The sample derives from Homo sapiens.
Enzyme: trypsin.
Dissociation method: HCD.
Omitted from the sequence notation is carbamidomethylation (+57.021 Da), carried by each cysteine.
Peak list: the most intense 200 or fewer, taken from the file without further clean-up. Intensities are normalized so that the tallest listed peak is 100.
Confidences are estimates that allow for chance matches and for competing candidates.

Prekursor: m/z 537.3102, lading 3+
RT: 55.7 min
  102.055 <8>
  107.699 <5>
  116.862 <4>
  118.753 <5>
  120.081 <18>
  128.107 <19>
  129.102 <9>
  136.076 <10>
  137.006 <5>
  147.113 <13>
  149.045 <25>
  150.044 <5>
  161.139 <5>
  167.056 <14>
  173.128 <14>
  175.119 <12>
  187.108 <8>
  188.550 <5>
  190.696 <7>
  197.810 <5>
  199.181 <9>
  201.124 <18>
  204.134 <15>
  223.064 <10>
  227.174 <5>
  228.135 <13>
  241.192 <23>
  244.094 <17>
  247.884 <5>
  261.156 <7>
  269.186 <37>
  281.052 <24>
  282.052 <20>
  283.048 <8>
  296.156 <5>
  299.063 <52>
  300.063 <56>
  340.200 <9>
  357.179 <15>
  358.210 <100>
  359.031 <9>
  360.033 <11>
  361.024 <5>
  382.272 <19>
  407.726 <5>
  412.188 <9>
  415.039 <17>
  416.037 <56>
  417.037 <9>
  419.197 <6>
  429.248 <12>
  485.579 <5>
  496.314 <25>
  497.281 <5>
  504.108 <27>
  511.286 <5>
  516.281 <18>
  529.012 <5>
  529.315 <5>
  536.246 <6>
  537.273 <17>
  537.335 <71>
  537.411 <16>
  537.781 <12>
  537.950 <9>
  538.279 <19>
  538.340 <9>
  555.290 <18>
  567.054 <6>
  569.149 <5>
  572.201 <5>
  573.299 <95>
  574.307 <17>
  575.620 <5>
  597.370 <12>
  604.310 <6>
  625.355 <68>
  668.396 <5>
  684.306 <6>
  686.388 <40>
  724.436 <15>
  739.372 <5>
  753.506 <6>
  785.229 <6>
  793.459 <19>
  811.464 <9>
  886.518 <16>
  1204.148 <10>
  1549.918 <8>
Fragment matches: y1 +K 147.113 | y2 +G 204.134 | y3 +G 261.156 | y4 +P 358.210 | y5 +A 429.248 | y6 +S 516.281 | y7 +G 573.299 | y8 +L 686.388 | y10 +SL 886.518 | b2 +(+42.01)-LI 269.186 | b3 +L 382.272 | b4 +N 496.314 | b5 +E 625.355 | b6 +V 724.436 | b7 +S 811.464 | y1-18 129.102 | y2-17 187.108 | y4-18 340.200 | y7-18 555.290 | b7-18 793.459 | a1 128.107 | a2 241.192 | int(SL-28) 173.128 | int(IL-28) 199.181 | int(SL) 201.124 | int(IL) 227.174 | int(LN) 228.135 | int(NE) 244.094 | int(LNE) 357.179 | E immonium 102.055 | y7 M+1 574.307
Best match: (+42.01)-LILNEVSLLGSAPGGK
P(correct): 99%
Modifications: acetylation on the N-terminus
Elemental formula: C72H124N18O23
Theoretical neutral mass: 1608.9087 Da
Precursor error: +0.1 ppm
Bond coverage: 14 of 15
Protein's organism: Homo sapiens
Precursor neutral mass: 1608.909 Da